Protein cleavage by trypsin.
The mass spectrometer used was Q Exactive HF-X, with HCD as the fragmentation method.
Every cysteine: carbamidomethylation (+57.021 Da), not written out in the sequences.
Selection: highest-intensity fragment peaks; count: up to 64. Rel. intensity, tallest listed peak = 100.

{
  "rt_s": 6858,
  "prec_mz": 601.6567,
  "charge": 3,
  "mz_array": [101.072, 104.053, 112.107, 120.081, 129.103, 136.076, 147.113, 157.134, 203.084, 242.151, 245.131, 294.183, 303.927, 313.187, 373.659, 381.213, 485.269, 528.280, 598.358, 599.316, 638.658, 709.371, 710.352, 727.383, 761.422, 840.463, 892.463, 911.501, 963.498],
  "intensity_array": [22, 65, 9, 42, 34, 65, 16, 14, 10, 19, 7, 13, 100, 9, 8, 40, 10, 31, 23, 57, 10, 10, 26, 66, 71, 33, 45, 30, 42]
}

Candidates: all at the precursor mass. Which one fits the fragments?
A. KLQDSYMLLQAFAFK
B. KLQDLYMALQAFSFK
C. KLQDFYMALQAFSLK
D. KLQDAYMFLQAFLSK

Option B.

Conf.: very strong, 99%
What each peak is: 761.422 = b6, 727.383 = y6, 136.076 = Imm-Y, 104.053 = Imm-M, 599.316 = y5, 892.463 = b7, 963.498 = b8, 120.081 = Imm-F, 381.213 = y3, 129.103 = y1-H2O, 840.463 = y7, 528.280 = y4, 911.501 = y8, 710.352 = y6-NH3, 598.358 = b5, 101.072 = Imm-Q, 242.151 = internal LQ, 147.113 = y1, 294.183 = y2, 203.084 = internal MA, 709.371 = y6-H2O, 485.269 = b4, 313.187 = internal ALQ